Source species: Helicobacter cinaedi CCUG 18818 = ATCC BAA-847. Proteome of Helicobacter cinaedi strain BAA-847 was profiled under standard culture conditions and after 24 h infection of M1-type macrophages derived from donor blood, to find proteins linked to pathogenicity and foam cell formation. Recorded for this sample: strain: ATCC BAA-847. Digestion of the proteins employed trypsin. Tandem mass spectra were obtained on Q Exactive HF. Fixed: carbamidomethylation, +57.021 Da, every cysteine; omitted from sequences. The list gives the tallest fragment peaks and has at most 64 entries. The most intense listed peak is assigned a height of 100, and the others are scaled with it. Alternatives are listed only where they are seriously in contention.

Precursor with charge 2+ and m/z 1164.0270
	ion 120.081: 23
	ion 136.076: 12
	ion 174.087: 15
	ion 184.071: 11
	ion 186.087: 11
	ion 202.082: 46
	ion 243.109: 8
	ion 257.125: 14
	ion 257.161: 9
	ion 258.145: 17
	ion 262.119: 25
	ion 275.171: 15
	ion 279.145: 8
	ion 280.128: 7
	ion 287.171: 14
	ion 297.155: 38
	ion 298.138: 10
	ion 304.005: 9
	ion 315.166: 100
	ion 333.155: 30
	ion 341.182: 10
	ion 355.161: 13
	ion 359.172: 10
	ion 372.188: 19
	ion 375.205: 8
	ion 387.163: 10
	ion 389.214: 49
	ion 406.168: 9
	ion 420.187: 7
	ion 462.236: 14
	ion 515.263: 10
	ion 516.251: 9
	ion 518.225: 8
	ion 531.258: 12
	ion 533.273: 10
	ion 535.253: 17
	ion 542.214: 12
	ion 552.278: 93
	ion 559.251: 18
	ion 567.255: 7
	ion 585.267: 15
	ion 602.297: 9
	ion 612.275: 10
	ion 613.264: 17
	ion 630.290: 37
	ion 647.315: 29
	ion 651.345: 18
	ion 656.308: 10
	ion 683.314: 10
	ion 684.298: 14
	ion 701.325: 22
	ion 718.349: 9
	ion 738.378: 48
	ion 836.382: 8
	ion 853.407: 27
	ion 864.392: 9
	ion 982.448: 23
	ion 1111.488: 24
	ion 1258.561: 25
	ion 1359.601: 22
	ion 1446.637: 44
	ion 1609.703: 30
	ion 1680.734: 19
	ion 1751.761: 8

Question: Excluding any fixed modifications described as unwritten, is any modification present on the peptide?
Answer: Modifications to report: none.

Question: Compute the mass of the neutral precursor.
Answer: First m/z − 1.00728, then × 2: 2326.039 Da.

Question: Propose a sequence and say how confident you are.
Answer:
- NSLFNAAYSTFEEDSVYNQK: 99%

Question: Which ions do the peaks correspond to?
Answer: {"120.081": "imm. F", "136.076": "imm. Y", "174.087": "a2", "184.071": "b2-H2O", "186.087": "internal-NA", "202.082": "b2", "243.109": "internal-NQ", "257.125": "internal-NAA", "257.161": "y2-H2O", "258.145": "y2-NH3", "262.119": "internal-FN", "275.171": "y2", "287.171": "a3", "297.155": "b3-H2O", "298.138": "b3-NH3", "315.166": "b3", "333.155": "internal-FNA", "372.188": "y3-NH3", "375.205": "internal-LFN", "389.214": "y3", "420.187": "internal-NAAY", "462.236": "b4", "535.253": "y4-NH3", "552.278": "y4", "559.251": "b5-NH3", "630.290": "b6-NH3", "647.315": "b6", "651.345": "y5", "701.325": "b7-NH3", "718.349": "b7", "738.378": "y6", "836.382": "y7-NH3", "853.407": "y7", "864.392": "b8-NH3", "982.448": "y8", "1111.488": "y9", "1258.561": "y10", "1359.601": "y11", "1446.637": "y12", "1609.703": "y13", "1680.734": "y14", "1751.761": "y15"}

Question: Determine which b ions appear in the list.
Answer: b2, b3, b4, b6 and b7.